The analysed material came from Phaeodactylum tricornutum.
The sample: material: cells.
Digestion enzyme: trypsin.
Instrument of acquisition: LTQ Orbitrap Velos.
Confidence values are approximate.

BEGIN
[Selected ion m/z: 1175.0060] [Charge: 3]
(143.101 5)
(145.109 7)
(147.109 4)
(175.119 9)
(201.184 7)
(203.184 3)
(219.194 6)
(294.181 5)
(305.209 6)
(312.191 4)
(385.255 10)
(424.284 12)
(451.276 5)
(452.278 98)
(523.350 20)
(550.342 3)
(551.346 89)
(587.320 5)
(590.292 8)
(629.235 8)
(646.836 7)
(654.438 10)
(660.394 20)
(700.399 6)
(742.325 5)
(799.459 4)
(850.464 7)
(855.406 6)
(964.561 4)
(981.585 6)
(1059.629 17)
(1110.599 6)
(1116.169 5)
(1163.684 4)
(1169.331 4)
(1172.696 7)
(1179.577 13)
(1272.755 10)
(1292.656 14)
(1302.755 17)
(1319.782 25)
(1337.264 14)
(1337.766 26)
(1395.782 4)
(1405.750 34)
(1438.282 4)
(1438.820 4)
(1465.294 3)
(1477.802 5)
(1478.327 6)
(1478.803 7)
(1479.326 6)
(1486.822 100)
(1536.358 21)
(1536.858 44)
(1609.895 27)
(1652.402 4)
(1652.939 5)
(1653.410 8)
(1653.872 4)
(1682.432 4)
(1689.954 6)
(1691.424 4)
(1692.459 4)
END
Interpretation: [iTRAQ8plex]-FVPSDEAELLPLTFQLVPQLPTEIRPLR
Certainty: 90%
Molecular formula: C157[13C]7H264N39[15N]O45; Precursor mass error: +4.5 ppm; Bond coverage: 13 of 27; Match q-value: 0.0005; Neutral mass: 3521.996 Da
Fragment assignments:
* 175.119 = y1
* 385.255 = y3
* 654.438 = y5
* 981.585 = y8
* 1319.782 = y11
* 660.394 = y11++
* 1059.629 = y18++
* 1116.169 = y19++
* 1172.696 = y20++
* 1272.755 = y22++
* 1337.264 = y23++
* 1438.282 = y25++
* 1486.822 = y26++
* 1536.358 = y27++
* 452.278 = b1
* 551.346 = b2
* 850.464 = b5
* 1179.577 = b8
* 1292.656 = b9
* 1405.750 = b10
* 964.561 = y8-NH3
* 1302.755 = y11-NH3
* 1163.684 = y20-H2O++
* 1477.802 = y26-H2O++
* 1478.327 = y26-NH3++
* 1609.895 = b26-NH3++
* 424.284 = a1
* 523.350 = a2
* 1169.331 = precursor-NH3+++
* 294.181 = internal PLT-H2O
* 312.191 = internal PLT
* 587.320 = internal PLTFQ
* 700.399 = internal PLTFQL
* 1337.766 = y23++ isotope
* 1536.858 = y27++ isotope